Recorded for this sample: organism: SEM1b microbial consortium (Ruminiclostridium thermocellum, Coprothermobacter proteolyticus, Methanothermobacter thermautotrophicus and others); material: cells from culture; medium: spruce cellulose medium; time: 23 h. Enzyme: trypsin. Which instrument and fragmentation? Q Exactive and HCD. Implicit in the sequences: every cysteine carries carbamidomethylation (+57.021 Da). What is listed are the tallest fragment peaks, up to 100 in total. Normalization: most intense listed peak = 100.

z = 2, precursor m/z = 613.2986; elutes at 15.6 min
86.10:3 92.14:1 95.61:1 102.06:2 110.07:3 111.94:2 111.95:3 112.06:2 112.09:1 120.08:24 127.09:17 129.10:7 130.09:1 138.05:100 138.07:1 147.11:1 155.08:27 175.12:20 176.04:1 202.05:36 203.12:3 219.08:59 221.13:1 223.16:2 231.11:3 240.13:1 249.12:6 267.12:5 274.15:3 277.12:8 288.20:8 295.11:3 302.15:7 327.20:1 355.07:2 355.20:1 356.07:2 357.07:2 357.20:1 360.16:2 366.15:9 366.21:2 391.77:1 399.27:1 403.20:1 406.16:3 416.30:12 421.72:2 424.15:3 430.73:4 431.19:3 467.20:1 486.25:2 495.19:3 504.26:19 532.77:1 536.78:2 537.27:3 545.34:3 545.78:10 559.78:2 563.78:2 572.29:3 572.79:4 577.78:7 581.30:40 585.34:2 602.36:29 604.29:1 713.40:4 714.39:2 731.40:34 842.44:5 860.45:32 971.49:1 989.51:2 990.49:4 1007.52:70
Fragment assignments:
- y8, 1007.52
- b2, 219.08
- p-CH4SO^2+, 581.30
- y6, 731.40
- y7, 860.45
- y5, 602.36
- b2-CH4SO, 155.08
- immonium F, 120.08
- y1, 175.12
- y8^2+, 504.26
- y3, 416.30
- y9-CH4SO^2+, 545.78
- b3, 366.15
- FE internal, 277.12
- y2, 288.20
- y9^2+, 577.78
- b3-CH4SO, 302.15
- FE-CO internal, 249.12
- y7-H2O, 842.44
- M[Oxidation]F-CO internal, 267.12
- y8-NH3, 990.49
- y6-H2O, 713.40
- y7^2+, 430.73
- immonium L/I, 86.10
- y4, 545.34
- FEE internal, 406.16
- M[Oxidation]F internal, 295.11
- b4-CH4SO, 431.19
- b4, 495.19
- M[Oxidation]FE internal, 424.15
- y7-H2O^2+, 421.72
- y6^2+, 366.21
- y8-H2O, 989.51
- immonium E, 102.06
- y5-NH3, 585.34
- y6-H2O^2+, 357.20
- p-H2O^2+, 604.29
- immonium R-NH3, 112.09
- a4, 467.20
- y3-NH3, 399.27
Putative peptide: AM[Oxidation]FEEGEKLR [0.99]
PTMs: oxidation on M2
Calculated mass: 1224.5809 Da
Error: +1.4 ppm
Matched intensity: 68%
Backbone bonds with an ion: 9 of 9
Source protein: Aminotransferase (Cthe_0580, A3DCY7)
Position in protein: 18-27
Neutral mass: 1224.583 Da
Order not shown by the fragments: none